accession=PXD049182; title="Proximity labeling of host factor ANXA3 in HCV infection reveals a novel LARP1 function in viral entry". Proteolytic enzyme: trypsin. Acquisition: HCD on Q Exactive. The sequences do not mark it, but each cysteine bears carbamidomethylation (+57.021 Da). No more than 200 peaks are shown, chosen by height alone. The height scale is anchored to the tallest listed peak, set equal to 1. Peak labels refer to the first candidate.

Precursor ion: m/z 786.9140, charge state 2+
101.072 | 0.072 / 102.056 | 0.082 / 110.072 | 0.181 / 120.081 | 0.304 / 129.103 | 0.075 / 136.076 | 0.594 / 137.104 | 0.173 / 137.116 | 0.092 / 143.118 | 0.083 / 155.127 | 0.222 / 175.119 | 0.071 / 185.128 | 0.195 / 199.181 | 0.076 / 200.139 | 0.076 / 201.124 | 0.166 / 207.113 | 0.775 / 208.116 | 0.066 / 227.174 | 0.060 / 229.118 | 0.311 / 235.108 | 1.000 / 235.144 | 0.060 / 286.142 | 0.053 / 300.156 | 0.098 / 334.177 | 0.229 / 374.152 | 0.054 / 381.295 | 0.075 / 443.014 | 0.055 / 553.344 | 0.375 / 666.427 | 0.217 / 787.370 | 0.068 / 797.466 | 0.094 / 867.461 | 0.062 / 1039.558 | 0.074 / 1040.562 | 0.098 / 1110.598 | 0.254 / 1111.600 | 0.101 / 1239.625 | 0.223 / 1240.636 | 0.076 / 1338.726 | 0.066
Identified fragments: y1+ (155.127) | y3+ (381.295) | y5+ (553.344) | y6+ (666.427) | y7+ (797.466) | y9+ (1039.558) | y10+ (1110.598) | y12+ (1338.726) | b2+ (235.108) | b3+ (334.177) | y1-H2O+ (137.116) | a2+ (207.113) | internal-LI-CO (199.181) | internal-VE-CO (201.124) | internal-LI (227.174) | internal-VE (229.118) | internal-LGD (286.142) | internal-VEA (300.156) | internal-NQM (374.152) | imm Q (101.072) | imm E (102.056) | imm Y (136.076) | a2+ M+1 (208.116) | y10+ M+1 (1111.600)
Best candidate: AYVEANQMLGDLIK[Label:13C(6)15N(2)]
Chance of being right: 99%
Monoisotopic mass: 1571.8109 Da
Cleavages seen: 9 of 13
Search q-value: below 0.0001
Measured neutral mass: 1571.813 Da
Residues whose order the peaks leave open: A1-Y2, N6-Q7, G10-D11